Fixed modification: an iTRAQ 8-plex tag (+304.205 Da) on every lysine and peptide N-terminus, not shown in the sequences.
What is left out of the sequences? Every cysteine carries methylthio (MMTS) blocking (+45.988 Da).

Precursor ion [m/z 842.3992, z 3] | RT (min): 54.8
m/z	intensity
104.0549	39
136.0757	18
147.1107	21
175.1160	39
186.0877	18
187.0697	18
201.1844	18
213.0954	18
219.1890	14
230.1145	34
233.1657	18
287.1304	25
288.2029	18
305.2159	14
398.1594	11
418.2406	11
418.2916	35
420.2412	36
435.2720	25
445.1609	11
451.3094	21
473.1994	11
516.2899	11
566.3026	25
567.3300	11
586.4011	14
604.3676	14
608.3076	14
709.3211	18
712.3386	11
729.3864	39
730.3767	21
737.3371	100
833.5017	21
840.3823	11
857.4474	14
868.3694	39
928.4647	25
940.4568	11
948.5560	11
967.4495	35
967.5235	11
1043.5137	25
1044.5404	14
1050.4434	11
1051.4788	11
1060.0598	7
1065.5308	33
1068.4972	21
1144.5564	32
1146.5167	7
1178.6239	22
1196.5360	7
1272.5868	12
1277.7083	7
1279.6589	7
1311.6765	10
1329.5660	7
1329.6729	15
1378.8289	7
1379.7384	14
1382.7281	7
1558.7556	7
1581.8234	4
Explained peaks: b4 737.3371 | b5 868.3694 | imm M 104.0549 | y1 175.1160 | y5 729.3864 | b1 420.2412 | b6 967.4495 | int(TQ) 230.1145 | y9 1144.5564 | y8 1043.5137 | y4 566.3026 | y3 435.2720 | y7 928.4647 | b7 1068.4972 | imm Y 136.0757 | int(QG) 186.0877 | int(GE) 187.0697 | y2 288.2029 | b3 608.3076 | y6 857.4474 | y10 1272.5868 | y3-17 418.2406 | y5-17 712.3386 | a5 840.3823 | b8 1196.5360 | y13 1558.7556
Rank 1: DMGEMVTQGQTDAQYMFLR, probability 0.99
Modified residues: only the fixed ones
Molecular formula: C100[13C]7H169N28[15N]O35S3
Calculated monoisotopic mass: 2524.1703 Da
Error: +2.2 ppm
Matched intensity: 55%
Cleavages seen: 17 of 18
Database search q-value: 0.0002
Protein match: Spectrin beta chain, non-erythrocytic 1 (SPTBN1, Q01082)
Position in protein: 1123-1141
Measured neutral mass: 2524.176 Da
Stretches of unproven order: M2-G3

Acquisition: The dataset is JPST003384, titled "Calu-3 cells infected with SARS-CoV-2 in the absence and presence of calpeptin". organism=Homo sapiens. Conditions of this sample: strain: Calu-3; material: cells. Digestion: trypsin. Run on TripleTOF 5600.